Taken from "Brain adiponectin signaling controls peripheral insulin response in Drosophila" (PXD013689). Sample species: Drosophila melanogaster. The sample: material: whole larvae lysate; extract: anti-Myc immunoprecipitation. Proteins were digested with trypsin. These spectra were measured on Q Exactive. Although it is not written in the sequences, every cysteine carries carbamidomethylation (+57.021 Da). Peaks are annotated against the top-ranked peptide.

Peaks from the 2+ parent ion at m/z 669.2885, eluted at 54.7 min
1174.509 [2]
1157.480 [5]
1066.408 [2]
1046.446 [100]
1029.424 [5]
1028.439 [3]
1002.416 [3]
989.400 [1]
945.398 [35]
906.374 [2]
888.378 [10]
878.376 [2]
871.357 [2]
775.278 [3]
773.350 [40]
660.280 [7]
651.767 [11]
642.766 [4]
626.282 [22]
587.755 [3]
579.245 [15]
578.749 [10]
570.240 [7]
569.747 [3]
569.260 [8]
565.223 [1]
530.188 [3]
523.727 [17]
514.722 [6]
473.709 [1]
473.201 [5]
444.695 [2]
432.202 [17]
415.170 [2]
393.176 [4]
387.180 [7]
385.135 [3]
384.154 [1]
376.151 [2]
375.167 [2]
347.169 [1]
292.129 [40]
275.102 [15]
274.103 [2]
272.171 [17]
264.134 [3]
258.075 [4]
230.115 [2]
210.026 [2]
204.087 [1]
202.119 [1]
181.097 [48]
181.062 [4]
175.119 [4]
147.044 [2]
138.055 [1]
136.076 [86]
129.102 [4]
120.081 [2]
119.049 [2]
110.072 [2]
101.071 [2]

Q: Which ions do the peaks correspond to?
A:
ion	m/z
y1 +R	175.119
y2 +P	272.171
y3 +C	432.202
y4 +H	569.260
y5 +G	626.282
y6 +F	773.350
y6²⁺	387.180
y7 +D	888.378
y7²⁺	444.695
y8 +G	945.398
y8²⁺	473.201
y9 +T	1046.446
y9²⁺	523.727
y10 +Q	1174.509
y10²⁺	587.755
b2 +YQ	292.129
b3 +T	393.176
b5 +GD	565.223
b8 +FGH	906.374
b9 +C	1066.408
y7-NH3	871.357
y9-H2O	1028.439
y9-NH3	1029.424
y9-H2O²⁺	514.722
y10-NH3	1157.480
y10-H2O²⁺	578.749
y10-NH3²⁺	579.245
b2-NH3	275.102
b3-H2O	375.167
b3-NH3	376.151
a2	264.134
a8	878.376
parent-H2O²⁺	660.280
int. QT-CO	202.119
int. QT	230.115
int. TGD	274.103
imm. Q	101.071
imm. H	110.072
imm. F	120.081
imm. Y	136.076

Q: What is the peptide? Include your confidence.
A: YQTGDFGHCPR, probability 99%